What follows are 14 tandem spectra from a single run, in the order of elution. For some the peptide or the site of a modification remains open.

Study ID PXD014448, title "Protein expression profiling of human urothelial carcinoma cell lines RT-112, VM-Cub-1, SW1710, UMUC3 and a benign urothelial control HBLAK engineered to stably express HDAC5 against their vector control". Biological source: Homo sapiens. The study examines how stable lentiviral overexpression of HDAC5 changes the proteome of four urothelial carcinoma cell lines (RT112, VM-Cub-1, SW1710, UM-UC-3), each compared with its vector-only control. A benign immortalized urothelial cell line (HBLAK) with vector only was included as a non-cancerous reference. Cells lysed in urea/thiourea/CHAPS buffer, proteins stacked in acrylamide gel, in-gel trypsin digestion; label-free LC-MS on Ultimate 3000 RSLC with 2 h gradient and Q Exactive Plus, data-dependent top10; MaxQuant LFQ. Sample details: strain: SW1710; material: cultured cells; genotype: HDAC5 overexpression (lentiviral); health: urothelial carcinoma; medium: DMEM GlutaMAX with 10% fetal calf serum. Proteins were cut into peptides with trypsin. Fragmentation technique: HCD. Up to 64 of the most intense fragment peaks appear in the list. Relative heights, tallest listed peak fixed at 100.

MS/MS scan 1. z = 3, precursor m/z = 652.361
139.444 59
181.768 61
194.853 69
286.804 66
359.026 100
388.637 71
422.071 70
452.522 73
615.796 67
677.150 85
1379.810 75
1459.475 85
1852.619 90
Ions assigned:
mz,ion
1379.81,y13
Putative peptide: KPAYDGGSKITGYIVEKK via the M+1 peak (25%)

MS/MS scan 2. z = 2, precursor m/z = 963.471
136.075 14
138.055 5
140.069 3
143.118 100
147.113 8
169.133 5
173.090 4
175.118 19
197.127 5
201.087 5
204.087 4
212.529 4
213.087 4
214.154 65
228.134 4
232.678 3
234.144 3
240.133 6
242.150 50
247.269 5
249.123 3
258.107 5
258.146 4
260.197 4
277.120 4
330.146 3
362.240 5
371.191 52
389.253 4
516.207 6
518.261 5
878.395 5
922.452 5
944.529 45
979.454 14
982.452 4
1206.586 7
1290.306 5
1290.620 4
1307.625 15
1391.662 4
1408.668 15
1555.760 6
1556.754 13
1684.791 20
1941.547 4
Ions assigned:
mz,ion
147.11,y1 +K
234.14,y2 +S
362.24,y3 +K
979.45,y8
1206.59,y10 +NL
1307.63,y11 +T
1408.67,y12 +T
1555.76,y13 +F
1684.79,y14 +E
242.15,b2 +[+57.0215]-IA
371.19,b3 +E
518.26,b4 +F
1290.62,y11-NH3
1391.66,y12-NH3
143.12,a1
214.15,a2
173.09,int(AE-CO)
201.09,int(AE)
228.13,int(NL)
240.13,int(EK-H2O)
249.12,int(FT)
258.15,int(EK)
277.12,int(EF)
Putative peptide: [+57.0215]-IAEFTTNLTEEEEKSK (70%)

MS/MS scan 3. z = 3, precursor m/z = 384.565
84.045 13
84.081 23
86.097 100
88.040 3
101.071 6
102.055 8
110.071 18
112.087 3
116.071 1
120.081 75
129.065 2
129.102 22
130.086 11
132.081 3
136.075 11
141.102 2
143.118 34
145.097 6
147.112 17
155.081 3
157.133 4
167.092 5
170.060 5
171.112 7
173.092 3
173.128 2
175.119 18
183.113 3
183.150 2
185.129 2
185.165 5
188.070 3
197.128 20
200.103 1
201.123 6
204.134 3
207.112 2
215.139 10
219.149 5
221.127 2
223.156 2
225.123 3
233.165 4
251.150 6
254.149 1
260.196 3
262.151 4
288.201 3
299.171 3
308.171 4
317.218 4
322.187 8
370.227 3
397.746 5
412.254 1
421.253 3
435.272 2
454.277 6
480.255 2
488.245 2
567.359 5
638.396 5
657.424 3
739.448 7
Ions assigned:
mz,ion
147.11,y1 +K
260.20,y2 +I
454.28,y3 +H[+57.0215]
567.36,y4 +L
638.40,y5 +A
739.45,y6 +T
370.23,y6++
129.10,y1-H2O
130.09,y1-NH3
225.12,b2-H2O
102.06,a1
215.14,a2
421.25,int(LH[+57.0215]I)
480.26,int(TALH[+57.0215])
84.05,imm E-H2O
84.08,imm K-NH3
86.10,imm L/I
110.07,imm H
Putative peptide: ELGITALH[+57.0215]IK (75%)

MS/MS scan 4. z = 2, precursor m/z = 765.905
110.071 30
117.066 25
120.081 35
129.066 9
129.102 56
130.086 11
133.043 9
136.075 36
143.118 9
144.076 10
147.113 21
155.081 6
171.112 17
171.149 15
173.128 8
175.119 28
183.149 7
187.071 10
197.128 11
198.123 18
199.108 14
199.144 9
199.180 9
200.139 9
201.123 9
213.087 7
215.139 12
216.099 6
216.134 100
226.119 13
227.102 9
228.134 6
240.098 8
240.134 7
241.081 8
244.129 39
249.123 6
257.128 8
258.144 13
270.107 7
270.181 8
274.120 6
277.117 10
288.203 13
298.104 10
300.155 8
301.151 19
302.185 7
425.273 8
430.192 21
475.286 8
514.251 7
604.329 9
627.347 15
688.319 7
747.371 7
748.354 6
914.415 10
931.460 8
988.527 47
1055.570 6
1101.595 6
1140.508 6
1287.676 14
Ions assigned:
mz,ion
147.11,y1 +K
475.29,y4 +SLQ
604.33,y5 +E
988.53,y9
1287.68,y12 +GEL
244.13,b2 +[+57.0215]-SV
301.15,b3 +G
430.19,b4 +E
129.10,y1-H2O
130.09,y1-NH3
258.14,y2-NH3
226.12,b2-H2O
117.07,a1
216.13,a2
300.16,int(GEL)
514.25,int(PSTVE)
Putative peptide: [+57.0215]-SVGELPSTVESLQK (70%)

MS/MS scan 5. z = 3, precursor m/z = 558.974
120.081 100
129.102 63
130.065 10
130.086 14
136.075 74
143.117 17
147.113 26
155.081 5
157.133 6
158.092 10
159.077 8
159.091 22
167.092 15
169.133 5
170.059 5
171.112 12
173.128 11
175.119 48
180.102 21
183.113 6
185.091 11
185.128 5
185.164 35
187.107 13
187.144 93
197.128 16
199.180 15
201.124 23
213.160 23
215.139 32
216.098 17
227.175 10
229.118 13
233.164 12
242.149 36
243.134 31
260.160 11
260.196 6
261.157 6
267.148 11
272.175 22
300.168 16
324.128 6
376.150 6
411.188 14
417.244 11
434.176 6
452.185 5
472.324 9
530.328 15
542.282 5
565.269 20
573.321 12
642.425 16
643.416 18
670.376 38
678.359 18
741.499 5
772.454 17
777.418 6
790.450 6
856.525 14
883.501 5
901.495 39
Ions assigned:
mz,ion
147.11,y1 +K
260.20,y2 +L
573.32,y5 +PTD
670.38,y6 +P
324.13,b2 +[+57.0215]-HE
452.19,b3 +Q
565.27,b4 +I
678.36,b5 +L
777.42,b6 +V
129.10,y1-H2O
130.09,y1-NH3
434.18,b3-H2O
167.09,a1
Putative peptide: [+57.0215]-HEQILVLDPPTDLK (35%) or H[+57.0215]EQILVLDPPTDLK (5%)

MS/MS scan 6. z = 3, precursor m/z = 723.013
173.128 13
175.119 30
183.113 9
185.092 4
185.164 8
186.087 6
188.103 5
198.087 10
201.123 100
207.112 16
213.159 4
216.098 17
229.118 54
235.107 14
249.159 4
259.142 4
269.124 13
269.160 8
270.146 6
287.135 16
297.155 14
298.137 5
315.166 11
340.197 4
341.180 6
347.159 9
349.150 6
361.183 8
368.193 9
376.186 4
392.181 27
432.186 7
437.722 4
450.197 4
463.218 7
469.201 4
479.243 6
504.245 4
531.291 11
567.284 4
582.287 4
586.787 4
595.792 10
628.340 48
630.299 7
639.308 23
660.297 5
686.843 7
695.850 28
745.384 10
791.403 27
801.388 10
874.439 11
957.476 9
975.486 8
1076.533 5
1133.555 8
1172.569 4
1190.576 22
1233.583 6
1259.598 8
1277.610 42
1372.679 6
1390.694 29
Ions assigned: no assignments
Putative peptide: unidentified

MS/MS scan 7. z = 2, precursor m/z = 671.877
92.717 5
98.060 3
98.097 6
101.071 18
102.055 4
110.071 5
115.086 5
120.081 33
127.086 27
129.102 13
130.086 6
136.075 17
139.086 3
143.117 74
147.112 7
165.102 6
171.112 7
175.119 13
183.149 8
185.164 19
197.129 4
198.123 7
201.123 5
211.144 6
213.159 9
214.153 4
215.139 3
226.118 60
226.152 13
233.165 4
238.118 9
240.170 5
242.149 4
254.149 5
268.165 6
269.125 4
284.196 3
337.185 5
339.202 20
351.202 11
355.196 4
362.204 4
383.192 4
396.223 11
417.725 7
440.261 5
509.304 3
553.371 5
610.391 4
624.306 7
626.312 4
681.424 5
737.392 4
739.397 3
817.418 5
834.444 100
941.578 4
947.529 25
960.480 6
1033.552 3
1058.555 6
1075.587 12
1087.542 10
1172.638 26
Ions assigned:
mz,ion
175.12,y1 +R
624.31,y5
737.39,y6 +I
834.44,y7 +P
417.73,y7++
947.53,y8 +L
1075.59,y9 +Q
1172.64,y10 +P
171.11,b1 +[+57.0215]-L
268.17,b2 +P
396.22,b3 +Q
509.30,b4 +L
817.42,y7-NH3
1058.56,y9-NH3
143.12,a1
240.17,a2
183.15,int(LP-CO)
197.13,int(IT-H2O)
198.12,int(PQ-CO)
211.14,int(LP)
214.15,int(QL-CO)
215.14,int(IT)
226.12,int(PQ)
242.15,int(QL)
339.20,int(PQL)
101.07,imm Q
120.08,imm F
Putative peptide: [+57.0215]-LPQLPITNFSR (85%)
Share of listed intensity explained: 65%
Protein match: Filamin-A (FLNA, P21333)
Residues: 180-190

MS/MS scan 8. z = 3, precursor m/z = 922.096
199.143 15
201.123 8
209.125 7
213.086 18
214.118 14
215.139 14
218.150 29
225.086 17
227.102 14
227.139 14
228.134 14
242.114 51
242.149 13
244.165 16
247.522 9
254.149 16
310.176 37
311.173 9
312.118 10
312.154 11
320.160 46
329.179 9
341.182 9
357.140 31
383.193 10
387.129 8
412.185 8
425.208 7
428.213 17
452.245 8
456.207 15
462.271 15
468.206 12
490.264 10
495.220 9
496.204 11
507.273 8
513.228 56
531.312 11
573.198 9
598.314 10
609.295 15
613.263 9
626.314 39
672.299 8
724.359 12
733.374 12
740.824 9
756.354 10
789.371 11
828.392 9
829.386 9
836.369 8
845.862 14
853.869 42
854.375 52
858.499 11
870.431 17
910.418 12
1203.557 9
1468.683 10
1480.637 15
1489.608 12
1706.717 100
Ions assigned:
mz,ion
218.15,y2 +AK
531.31,y5 +LAE
733.37,y7 +SD
870.43,y8 +H
1480.64,y13
740.82,y13++
1706.72,y15 +PE
853.87,y15++
910.42,y16++ +I
242.11,b2 +[+57.0215]-SP
357.14,b3 +D
456.21,b4 +V
513.23,b5 +G
626.31,b6 +L
789.37,b7 +Y
201.12,y2-NH3
329.18,y3-H2O
495.22,b5-H2O
828.39,b8-H2O
214.12,a2
428.21,a4
213.09,int(PD)
227.10,int(PE)
312.15,int(PDV)
320.16,int(YGV)
573.20,int(PEC[+57.0215]GE)
854.38,y15++ isotope
Putative peptide: [+57.0215]-SPDVGLYGVIPEC[+57.0215]GETYHSDLAEAK (70%)

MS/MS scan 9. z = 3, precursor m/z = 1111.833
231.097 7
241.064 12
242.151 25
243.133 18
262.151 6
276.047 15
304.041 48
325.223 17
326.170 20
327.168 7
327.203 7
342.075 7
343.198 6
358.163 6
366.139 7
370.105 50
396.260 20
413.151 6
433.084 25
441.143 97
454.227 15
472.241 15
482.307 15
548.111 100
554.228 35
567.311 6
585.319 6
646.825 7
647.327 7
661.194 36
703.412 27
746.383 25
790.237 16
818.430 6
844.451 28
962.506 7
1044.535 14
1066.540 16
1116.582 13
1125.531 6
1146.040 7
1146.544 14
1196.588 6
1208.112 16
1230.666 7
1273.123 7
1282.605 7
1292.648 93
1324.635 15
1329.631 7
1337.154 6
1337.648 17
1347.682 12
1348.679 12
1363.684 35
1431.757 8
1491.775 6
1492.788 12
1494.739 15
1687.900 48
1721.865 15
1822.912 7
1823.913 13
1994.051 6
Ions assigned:
mz,ion
262.15,y2 +SR
703.41,y6
818.43,y7 +D
1066.54,y9 +TF
1292.65,y11 +PE
646.83,y11++
1363.68,y12 +A
1491.78,y13 +K
1687.90,y15 +PV
844.45,y15++
1208.11,y22++
1337.15,y24++ +EE
304.04,b2 +C[+39.9949]C[+57.0215]
433.08,b3 +E
548.11,b4 +D
661.19,b5 +L
790.24,b6 +E
343.20,y6-H2O++
276.05,a2
231.10,int(ET)
243.13,int(LE)
325.22,int(PVK)
358.16,int(EDL)
396.26,int(PVKA)
647.33,y11++ isotope
1337.65,y24++ isotope
Putative peptide: C[+39.9949]C[+57.0215]EDLEEAQEGQDVPVKAPETFDNITISR (90%)
Share of listed intensity explained: 53%
Protein match: Sodium-dependent phosphate transport protein 2B (SLC34A2, O95436)
Residues: 644-672

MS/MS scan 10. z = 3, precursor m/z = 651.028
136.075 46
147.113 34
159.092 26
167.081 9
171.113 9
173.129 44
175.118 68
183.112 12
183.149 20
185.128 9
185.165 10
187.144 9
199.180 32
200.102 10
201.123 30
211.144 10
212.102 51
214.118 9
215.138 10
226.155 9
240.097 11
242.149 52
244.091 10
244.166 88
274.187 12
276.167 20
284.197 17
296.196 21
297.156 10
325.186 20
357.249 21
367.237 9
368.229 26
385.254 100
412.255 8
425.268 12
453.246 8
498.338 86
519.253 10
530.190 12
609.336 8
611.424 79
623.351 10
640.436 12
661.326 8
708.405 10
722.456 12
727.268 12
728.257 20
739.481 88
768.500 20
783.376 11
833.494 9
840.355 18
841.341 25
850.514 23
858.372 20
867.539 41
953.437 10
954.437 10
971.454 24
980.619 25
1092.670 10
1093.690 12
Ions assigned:
mz,ion
175.12,y1 +R
385.25,y3 +PL
498.34,y4 +L
611.42,y5 +L
739.48,y6 +Q
867.54,y7 +Q
980.62,y8 +L
530.19,b4
858.37,b7 +NTI
971.45,b8 +I
368.23,y3-NH3
722.46,y6-NH3
850.51,y7-NH3
727.27,b6-H2O
728.26,b6-NH3
840.36,b7-H2O
841.34,b7-NH3
953.44,b8-H2O
183.15,int(LP-CO)
187.14,int(TI-CO)
211.14,int(LP)
215.14,int(TI)
242.15,int(LQ)
244.09,int(EN)
954.44,b8-H2O isotope
Putative peptide: C[+39.9949]KEENTIILQQLLPLR (70%)

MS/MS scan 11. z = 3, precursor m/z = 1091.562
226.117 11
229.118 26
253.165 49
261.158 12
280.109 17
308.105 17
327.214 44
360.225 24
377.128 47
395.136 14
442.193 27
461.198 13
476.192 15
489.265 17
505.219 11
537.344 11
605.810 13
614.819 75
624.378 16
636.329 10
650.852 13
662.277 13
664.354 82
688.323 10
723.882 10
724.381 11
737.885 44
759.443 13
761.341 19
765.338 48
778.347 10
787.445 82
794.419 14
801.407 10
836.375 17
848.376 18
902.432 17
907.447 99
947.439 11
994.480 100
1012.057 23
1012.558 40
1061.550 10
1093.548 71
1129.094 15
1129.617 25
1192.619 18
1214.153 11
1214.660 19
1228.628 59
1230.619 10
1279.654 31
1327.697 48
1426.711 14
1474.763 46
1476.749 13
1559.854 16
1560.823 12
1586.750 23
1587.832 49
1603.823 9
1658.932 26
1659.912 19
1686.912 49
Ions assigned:
mz,ion
360.23,y3 +NVK
489.27,y4 +E
636.33,y5 +F
907.45,y8 +PSS
994.48,y9 +S
1093.55,y10 +V
1192.62,y11 +V
1279.65,y12 +S
1426.71,y13 +F
1586.75,y14 +C[+57.0215]
327.21,b2 +[+57.0215]-LR
537.34,b4 +PL
624.38,b5 +S
787.45,b6 +Y
1012.56,b8 +PQ
1228.63,b10 +TD
614.82,b10++
1327.70,b11 +V
664.35,b11++
1474.76,b12 +F
737.89,b12++
1587.83,b13 +L
794.42,b13++
1686.91,b14 +V
605.81,b10-H2O++
759.44,a6
1559.85,a13
226.12,int(PQ)
261.16,int(FL)
280.11,int(C[+57.0215]F-CO)
308.11,int(C[+57.0215]F)
377.13,int(C[+57.0215]FS-H2O)
395.14,int(C[+57.0215]FS)
442.19,int(PQTD)
662.28,int(PSSFEN)
688.32,int(PQTDVF)
Putative peptide: [+57.0215]-LRPLSYPQTDVFLVC[+57.0215]FSVVSPSSFENVK (55%)

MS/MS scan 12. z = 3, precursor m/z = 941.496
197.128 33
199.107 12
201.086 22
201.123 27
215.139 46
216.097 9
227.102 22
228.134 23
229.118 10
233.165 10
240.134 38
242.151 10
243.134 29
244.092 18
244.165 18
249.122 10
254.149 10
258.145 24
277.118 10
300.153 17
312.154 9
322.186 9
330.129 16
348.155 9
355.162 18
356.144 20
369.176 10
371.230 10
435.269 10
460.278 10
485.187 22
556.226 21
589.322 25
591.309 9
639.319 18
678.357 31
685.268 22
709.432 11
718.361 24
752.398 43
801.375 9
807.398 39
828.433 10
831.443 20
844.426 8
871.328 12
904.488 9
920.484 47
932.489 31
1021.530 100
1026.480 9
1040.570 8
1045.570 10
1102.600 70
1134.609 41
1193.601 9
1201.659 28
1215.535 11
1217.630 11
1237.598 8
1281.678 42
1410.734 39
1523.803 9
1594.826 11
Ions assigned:
mz,ion
322.19,y2 +FR
435.27,y3 +I
678.36,y5 +NE
807.40,y6 +E
920.48,y7 +L
1021.53,y8 +T
1134.61,y9 +L
1281.68,y10 +F
1410.73,y11 +E
1523.80,y12 +I
1594.83,y13 +A
258.15,b2 +EK
844.43,b15++
240.13,b2-H2O
355.16,b3-H2O
356.14,b3-NH3
300.15,int(DAL)
Putative peptide: EKDALEGEKNIAIEFLTLENEIFR via the M+1 peak (98%)
Share of listed intensity explained: 38%
Protein match: Structural maintenance of chromosomes protein 4 (SMC4, Q9NTJ3)
Residues: 294-317

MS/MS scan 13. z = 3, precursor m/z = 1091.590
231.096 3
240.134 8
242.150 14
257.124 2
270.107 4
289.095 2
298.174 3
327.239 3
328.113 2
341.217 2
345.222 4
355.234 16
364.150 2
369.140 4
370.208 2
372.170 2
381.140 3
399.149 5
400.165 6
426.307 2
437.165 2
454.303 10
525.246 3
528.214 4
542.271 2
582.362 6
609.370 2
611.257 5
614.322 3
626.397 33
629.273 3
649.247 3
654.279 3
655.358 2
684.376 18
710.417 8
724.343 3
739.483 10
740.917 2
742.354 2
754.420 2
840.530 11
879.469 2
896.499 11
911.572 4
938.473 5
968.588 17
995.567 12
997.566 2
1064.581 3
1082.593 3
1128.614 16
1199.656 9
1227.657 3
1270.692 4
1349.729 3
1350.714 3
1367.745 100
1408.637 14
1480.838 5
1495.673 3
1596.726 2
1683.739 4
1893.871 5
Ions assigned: no assignments
Putative peptide: no peptide assigned

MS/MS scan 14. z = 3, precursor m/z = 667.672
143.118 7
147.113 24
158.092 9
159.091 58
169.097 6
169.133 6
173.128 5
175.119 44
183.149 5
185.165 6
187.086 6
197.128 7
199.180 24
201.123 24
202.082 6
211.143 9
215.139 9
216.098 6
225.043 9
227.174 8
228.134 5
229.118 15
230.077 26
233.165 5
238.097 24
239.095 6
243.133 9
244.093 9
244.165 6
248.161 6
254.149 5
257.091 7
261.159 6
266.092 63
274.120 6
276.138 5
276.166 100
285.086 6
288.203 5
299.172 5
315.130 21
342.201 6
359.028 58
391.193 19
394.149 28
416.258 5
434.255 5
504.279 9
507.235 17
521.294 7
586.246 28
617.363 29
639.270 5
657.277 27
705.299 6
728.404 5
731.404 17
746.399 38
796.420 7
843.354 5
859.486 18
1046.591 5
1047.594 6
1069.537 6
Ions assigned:
mz,ion
175.12,y1 +R
276.17,y2 +T
391.19,y3 +D
504.28,y4 +I
617.36,y5 +L
746.40,y6 +E
859.49,y7 +L
230.08,b2 +[+57.0215]-DG
586.25,b5 +LNE
657.28,b6 +A
843.35,b7 +W
158.09,y1-NH3
639.27,b6-H2O
202.08,a2
199.18,int(LL-CO)
201.12,int(DL-CO)
215.14,int(LE-CO)
216.10,int(NE-CO)
227.17,int(LL)
228.13,int(LN)
229.12,int(DL)
243.13,int(LE)
244.09,int(NE)
315.13,int(NEA)
342.20,int(DLL)
159.09,imm W
Putative peptide: [+57.0215]-DGLNEAWADLLELIDTR (70%)